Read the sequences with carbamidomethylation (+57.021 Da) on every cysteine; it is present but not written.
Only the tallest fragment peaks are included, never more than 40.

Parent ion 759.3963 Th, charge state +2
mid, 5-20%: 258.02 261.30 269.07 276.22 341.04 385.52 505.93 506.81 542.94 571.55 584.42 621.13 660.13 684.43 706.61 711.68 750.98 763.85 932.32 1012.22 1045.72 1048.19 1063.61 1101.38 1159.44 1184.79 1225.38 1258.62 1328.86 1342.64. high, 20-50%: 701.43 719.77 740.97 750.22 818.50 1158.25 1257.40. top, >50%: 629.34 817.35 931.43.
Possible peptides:
- IFVGGLNPE[Methyl]ATEEK (0.80)
- anything else (0.20)
Peak annotations:
  629.34 y12(2+)
  817.35 y7
  931.43 y8
  701.43 b7
  1158.25 y11
  750.22 precursor-H2O(2+)
  1257.40 y12
  818.50 y7 iso1
  1225.38 b12-NH3
  1159.44 y11 iso1
  505.93 y4
  1012.22 b10
  932.32 y8 iso1
  1101.38 y10
  258.02 y2-H2O
  276.22 y2

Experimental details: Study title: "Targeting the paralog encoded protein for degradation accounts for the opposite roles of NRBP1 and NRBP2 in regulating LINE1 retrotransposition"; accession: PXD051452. Biological source: Homo sapiens. Sample details: strain: MCF-7; material: cells; extract: immunoprecipitate, in-gel trypsin digest. Digestion enzyme: trypsin. Fragment m/z values are accurate only to about 0.5.